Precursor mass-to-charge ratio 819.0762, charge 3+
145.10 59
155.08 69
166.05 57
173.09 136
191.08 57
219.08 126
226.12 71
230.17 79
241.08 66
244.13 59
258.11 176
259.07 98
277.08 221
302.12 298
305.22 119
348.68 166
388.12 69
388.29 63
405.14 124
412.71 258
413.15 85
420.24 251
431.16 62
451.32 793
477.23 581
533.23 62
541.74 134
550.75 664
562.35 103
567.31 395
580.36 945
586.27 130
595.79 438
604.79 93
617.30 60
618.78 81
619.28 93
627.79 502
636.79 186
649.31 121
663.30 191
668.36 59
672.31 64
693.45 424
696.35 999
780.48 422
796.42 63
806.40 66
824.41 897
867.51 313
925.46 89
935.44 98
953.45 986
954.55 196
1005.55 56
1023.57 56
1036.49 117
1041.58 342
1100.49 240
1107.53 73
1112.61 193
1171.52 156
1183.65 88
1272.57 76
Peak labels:
ion	m/z
y1	451.32
y2	580.36
y3	693.45
y4	780.48
y5	867.51
y6	954.55
y7	1041.58
y8	1112.61
y9	1183.65
b1	420.24
b2	567.31
b3	696.35
b4	824.41
b5	953.45
b6	1100.49
b7	1171.52
b8	1272.57
y2-H2O	562.35
y7-H2O	1023.57
b4-H2O	806.40
b5-H2O	935.44
b6-CH4SO	1036.49
b7-CH4SO	1107.53
a3	668.36
a4	796.42
a5	925.46
internal AT-CO	145.10
internal AT-H2O	155.08
internal AT	173.09
internal M(ox)A-CO	191.08
internal M(ox)A	219.08
internal ATA-H2O	226.12
internal ATA	244.13
internal EQ	258.11
internal EM(ox)-H2O	259.07
internal EM(ox)	277.08
internal QEM(ox)	405.14
tag ion	305.22
Candidate: (tmtpro)-DFEQEM(ox)ATAASSSSLEK(tmtpro)
Certainty: firm
Other contenders: none
Mods: a TMTpro tag on the N-terminus, oxidation on M6 and a TMTpro tag on K17
Monoisotopic mass: 2454.2081 Da
Matched intensity: 68%
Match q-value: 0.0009
Observed mass: 2454.207 Da

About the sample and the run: The specimen is from Homo sapiens. Protease: trypsin. Fragmented by HCD.